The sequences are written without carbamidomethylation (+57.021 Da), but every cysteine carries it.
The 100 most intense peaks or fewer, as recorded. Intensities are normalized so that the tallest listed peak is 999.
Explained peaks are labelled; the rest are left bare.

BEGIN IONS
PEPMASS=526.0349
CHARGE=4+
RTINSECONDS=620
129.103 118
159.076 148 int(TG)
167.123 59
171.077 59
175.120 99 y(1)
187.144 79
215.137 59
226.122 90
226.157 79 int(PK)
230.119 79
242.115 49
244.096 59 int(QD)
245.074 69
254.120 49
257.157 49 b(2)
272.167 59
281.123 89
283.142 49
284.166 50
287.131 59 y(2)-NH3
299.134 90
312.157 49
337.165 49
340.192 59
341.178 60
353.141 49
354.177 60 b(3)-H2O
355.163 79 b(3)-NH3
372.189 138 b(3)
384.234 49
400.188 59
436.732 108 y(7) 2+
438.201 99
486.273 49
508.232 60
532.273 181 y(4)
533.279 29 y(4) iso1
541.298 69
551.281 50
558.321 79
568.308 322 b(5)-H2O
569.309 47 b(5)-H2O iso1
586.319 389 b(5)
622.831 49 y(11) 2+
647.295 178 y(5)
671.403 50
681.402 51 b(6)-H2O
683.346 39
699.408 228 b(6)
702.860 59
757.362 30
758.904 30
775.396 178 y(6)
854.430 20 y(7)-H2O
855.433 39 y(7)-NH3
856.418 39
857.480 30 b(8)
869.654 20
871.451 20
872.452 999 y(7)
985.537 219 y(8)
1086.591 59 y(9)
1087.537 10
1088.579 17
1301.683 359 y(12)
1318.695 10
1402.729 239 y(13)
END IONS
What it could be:
  KQDITITGASTLPKDEVER	99%
Elemental formula: C89H153N25O33
Monoisotopic mass: 2100.1063 Da
Precursor error: +2.0 ppm
Matched intensity: 68%
Bond coverage: 13 of 18
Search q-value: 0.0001
Neutral mass: 2100.110 Da
Order not shown by the fragments: K1-Q2, I4-T5, A9-S10, E16-E18

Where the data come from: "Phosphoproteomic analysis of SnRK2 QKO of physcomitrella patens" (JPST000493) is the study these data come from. Sample details: organism: Physcomitrella patens. Digestion protease: trypsin. The spectra were recorded on TripleTOF 5600.